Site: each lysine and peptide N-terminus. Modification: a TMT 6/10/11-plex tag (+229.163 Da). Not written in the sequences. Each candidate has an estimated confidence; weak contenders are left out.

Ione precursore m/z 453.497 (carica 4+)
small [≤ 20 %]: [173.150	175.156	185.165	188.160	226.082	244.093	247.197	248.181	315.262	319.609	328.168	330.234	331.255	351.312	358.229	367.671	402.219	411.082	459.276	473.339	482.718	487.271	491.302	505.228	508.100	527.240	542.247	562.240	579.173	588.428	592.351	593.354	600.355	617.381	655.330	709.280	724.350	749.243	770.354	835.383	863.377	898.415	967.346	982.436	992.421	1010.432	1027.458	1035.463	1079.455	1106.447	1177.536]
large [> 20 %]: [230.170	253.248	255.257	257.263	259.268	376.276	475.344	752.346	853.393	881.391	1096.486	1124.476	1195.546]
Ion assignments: y1+ = 376.276, y2+ = 475.344, y3+ = 588.428, b1+ = 358.229, b2+ = 487.271, b3+ = 600.355, b5+ = 881.391, b6+ = 1010.432, b7+ = 1124.476, b5-H2O+ = 863.377, b6-H2O+ = 992.421, a1+ = 330.234, a2+ = 459.276, a5+ = 853.393, a6+ = 982.436, a7+ = 1096.486, internal-EN-H2O = 226.082, internal-EN = 244.093, internal-NE(+37.95)E = 411.082, tag ion = 230.170
Rank 1: QEINEENVIVK with a calcium ion in place of two protons (+37.947 Da); the site is not settled
Certainty: strong, 90%

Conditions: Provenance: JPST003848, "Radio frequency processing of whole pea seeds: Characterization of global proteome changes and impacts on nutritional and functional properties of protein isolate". The sample comes from Lathyrus oleraceus subsp. oleraceus. Protein digestion was performed with trypsin. Tandem mass spectra were obtained on Q Exactive.